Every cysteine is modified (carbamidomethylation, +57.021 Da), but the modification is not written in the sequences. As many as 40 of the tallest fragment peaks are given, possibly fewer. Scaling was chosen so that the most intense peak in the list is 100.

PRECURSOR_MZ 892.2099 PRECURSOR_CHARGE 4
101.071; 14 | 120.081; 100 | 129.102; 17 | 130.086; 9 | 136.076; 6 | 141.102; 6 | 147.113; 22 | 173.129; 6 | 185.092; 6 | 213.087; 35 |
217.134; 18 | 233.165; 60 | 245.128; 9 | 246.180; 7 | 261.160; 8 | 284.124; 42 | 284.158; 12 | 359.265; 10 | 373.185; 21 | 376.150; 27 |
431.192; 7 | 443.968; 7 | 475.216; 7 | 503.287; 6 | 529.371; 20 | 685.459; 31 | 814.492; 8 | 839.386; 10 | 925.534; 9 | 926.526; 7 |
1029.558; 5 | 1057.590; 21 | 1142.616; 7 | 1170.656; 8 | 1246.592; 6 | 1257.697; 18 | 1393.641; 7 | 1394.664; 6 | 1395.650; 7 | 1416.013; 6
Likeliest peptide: FLPDYVDEQKTGIFPADPFQSLDQEGVGLLVK, probability 0.90
Modifications: none
Molecular formula: C165H249N37O51
Monoisotopic mass: 3564.8028 Da
Precursor error: +2.2 ppm
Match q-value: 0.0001
Protein: Pyruvate, phosphate dikinase (ppdK, A0A0B7GVS2)
Position in protein: 802-833
Peaks accounted for:
immonium Q 101.071
immonium F 120.081
y1-H2O 129.102
y1-NH3 130.086
immonium Y 136.076
y1 147.113
int PD-CO 185.092
int PD 213.087
int FP-CO 217.134
a2 233.165
int FP 245.128
y2 246.180
b2 261.160
int PAD 284.124
y3 359.265
int PFQ 373.185
int PDY 376.150
int FPAD 431.192
int PDYV 475.216
y5 529.371
y7 685.459
y8 814.492
y9-NH3 925.534
y10 1057.590
y11 1170.656
b22-NH3(2+) 1246.592
y12 1257.697
b12 1393.641

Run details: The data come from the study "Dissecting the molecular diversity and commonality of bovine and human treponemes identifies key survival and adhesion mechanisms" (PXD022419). The sample: material: cell pellet. The sample was digested using trypsin. Instrument for these spectra: Q Exactive.